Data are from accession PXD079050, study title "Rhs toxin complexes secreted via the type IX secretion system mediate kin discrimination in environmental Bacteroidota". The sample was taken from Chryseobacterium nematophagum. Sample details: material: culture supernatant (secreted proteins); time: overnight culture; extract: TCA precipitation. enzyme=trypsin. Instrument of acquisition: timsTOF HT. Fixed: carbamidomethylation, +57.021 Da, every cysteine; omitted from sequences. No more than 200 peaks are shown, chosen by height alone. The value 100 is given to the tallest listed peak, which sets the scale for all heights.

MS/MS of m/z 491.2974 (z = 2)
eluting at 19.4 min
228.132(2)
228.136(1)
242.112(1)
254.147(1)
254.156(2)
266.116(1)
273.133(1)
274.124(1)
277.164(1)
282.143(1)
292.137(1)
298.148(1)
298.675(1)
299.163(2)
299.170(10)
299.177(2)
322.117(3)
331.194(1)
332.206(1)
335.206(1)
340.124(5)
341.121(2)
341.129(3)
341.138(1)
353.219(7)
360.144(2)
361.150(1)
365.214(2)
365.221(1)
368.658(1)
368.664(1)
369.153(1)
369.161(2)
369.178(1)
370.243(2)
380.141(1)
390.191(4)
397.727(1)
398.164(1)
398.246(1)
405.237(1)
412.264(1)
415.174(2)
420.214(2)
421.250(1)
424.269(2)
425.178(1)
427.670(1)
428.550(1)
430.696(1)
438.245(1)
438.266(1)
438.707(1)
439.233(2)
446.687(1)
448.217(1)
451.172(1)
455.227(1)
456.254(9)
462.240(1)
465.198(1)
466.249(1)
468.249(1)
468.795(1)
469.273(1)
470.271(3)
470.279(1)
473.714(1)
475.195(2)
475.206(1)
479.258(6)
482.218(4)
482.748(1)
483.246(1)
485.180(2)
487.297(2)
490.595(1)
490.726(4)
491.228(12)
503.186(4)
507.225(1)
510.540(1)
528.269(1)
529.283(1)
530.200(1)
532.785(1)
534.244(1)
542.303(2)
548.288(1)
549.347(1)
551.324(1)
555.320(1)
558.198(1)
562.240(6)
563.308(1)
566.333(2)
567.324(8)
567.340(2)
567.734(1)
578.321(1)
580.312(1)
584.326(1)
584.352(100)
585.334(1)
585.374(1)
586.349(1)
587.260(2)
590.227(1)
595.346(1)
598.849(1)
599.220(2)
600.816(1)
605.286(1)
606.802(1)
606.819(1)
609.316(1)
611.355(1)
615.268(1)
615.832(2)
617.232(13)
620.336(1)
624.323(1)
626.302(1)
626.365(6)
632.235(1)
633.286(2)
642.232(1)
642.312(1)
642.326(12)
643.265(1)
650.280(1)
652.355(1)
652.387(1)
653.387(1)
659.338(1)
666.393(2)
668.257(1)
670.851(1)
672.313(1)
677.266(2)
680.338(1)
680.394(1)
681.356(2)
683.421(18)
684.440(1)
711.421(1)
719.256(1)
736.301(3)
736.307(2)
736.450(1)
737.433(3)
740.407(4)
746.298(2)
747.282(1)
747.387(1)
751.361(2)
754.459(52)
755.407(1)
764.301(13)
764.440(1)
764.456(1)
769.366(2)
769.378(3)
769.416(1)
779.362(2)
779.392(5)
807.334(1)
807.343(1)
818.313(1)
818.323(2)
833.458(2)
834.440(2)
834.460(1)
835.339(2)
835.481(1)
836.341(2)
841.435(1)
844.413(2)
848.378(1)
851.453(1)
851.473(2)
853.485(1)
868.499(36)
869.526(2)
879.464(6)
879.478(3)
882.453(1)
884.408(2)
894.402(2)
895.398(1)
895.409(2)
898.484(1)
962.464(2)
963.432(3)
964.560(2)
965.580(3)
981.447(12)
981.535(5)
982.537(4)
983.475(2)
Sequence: LNAVPRPSK
Reliability: 99%
Modifications: none; Chemical formula: C43H76N14O12; Theoretical neutral mass: 980.5767 Da; Precursor error: +3.6 ppm; Intensity explained: 42%; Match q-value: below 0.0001
What each peak is:
228.136 b2
282.143 b3-NH3
299.170 b3
331.194 y3
370.243 a4
398.246 b4
424.269 int. AVPR
438.245 int. PRPS
470.271 y4-NH3
487.297 y4
566.333 y5-H2O
567.324 y5-NH3
584.352 y5
666.393 y6-NH3
683.421 y6
736.450 y7-H2O
737.433 y7-NH3
754.459 y7
835.481 b8
851.473 y8-NH3
868.499 y8
Likely also present: SDHYNFAK (2+, m/z 491.23): b3 340.124, y3 365.221, y4 479.258, b4 503.186, b5 617.232, y5 642.326, b6 764.301, b7 835.339